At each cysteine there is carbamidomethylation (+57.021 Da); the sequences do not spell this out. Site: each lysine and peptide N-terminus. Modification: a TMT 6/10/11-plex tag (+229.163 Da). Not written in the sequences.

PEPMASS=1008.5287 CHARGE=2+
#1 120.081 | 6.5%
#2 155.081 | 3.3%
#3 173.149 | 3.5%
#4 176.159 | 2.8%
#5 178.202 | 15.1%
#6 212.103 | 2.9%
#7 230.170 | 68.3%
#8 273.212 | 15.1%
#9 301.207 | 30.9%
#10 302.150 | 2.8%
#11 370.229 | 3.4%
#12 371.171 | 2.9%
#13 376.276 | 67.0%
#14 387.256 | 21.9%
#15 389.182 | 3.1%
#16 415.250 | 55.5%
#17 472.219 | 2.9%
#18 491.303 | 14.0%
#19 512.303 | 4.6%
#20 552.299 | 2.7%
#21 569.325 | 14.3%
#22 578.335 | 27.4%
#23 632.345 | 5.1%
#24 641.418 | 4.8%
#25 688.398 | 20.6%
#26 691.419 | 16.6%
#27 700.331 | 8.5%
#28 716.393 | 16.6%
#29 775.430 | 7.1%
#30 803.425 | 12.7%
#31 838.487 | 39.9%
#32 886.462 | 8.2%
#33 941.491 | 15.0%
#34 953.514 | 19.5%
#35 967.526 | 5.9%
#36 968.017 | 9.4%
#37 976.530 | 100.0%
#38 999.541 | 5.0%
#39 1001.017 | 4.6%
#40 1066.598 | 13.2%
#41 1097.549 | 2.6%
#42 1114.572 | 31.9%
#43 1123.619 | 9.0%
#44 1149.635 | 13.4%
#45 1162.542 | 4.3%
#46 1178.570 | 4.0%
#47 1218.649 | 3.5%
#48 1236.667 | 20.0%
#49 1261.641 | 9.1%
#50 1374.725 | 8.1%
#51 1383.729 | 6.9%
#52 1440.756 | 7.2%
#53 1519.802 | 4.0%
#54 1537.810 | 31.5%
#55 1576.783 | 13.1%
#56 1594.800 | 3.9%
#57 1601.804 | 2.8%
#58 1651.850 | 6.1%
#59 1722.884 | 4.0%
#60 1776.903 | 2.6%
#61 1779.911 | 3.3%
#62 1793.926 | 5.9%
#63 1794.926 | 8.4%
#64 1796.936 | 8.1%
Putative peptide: ANPGFSM(ox)LDFLSDK
Estimated confidence: 0.99
Mods: oxidation on M7 | Elemental formula: C85[13C]8H144N18[15N]2O27S | Monoisotopic mass: 2015.0440 Da | Mass error: -0.6 ppm | Bonds covered: 13 of 13 | Protein: Adipocyte plasma membrane-associated protein (Apmap, Q9D7N9) | Protein positions: 324-337 | Measured neutral mass: 2015.043 Da
Marked peaks:
120.08 → immonium F
155.08 → int(PG)
212.10 → int(NP)
230.17 → intact tag
273.21 → a1
301.21 → b1
302.15 → int(PGF)
376.28 → y1
387.26 → a2
389.18 → int(PGFS)
415.25 → b2
491.30 → y2
512.30 → b3
552.30 → b4-17
569.33 → b4
578.34 → y3
688.40 → a5
691.42 → y4
716.39 → b5
775.43 → a6
803.43 → b6
838.49 → y5
886.46 → b7-64
953.51 → y6
976.53 → precursor-64(2+)
999.54 → b8-64
1066.60 → y7
1114.57 → b9-64
1149.64 → y8-64
1178.57 → b9
1236.67 → y9-64
1261.64 → b10-64
1374.73 → b11-64
1383.73 → y10-64
1440.76 → y11-64
1537.81 → y12-64
1576.78 → b13-64
1601.80 → y12
1651.85 → y13-64

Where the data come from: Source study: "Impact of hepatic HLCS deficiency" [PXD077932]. Material from Mus musculus was analysed. Sample details: run type: fraction series; material: liver; genotype: Hlcs floxed; time: 24 h fasted; tmt mix: eGFP-injected control and iCre-injected Hlcs liver knockout; fraction: 7. Proteins were proteolysed with trypsin. Instrument: Orbitrap Fusion Lumos (fragmentation by HCD).